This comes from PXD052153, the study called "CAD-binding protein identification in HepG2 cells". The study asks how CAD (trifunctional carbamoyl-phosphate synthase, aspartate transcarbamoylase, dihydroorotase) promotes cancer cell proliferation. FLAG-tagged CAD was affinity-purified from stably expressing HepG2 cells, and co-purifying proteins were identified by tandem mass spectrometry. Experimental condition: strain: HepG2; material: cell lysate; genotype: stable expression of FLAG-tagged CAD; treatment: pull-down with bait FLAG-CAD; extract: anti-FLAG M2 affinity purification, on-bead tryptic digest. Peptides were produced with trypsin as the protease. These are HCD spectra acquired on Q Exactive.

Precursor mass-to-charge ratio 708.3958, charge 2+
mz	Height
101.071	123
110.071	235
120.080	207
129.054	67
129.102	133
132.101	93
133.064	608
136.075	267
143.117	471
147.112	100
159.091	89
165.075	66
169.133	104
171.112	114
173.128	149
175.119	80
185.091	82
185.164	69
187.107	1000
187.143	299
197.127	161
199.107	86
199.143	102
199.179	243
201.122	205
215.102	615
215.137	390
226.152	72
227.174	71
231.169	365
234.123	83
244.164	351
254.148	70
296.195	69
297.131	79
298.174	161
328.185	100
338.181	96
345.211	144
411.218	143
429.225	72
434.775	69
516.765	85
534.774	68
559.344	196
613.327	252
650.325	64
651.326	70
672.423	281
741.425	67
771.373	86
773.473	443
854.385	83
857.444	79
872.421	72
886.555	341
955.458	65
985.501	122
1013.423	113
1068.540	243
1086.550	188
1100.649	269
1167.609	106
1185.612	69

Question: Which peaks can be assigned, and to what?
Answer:
- 132.101: y1 +L
- 231.169: y2 +V
- 559.344: y5 +QTV
- 215.137: b2 +IT
- 857.444: b8
- 429.225: b8(2+)
- 985.501: b9 +Q
- 1086.550: b10 +T
- 1185.612: b11 +V
- 197.127: b2-H2O
- 298.174: b3-H2O
- 1068.540: b10-H2O
- 534.774: b10-H2O(2+)
- 1167.609: b11-H2O
- 187.143: a2
- 101.071: imm Q
- 110.071: imm H
- 120.080: imm F

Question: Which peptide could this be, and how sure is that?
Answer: ITTVFSHAQTVVL [confident, 99%]

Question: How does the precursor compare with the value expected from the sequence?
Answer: Expected m/z 708.3983; deviation -3.5 ppm.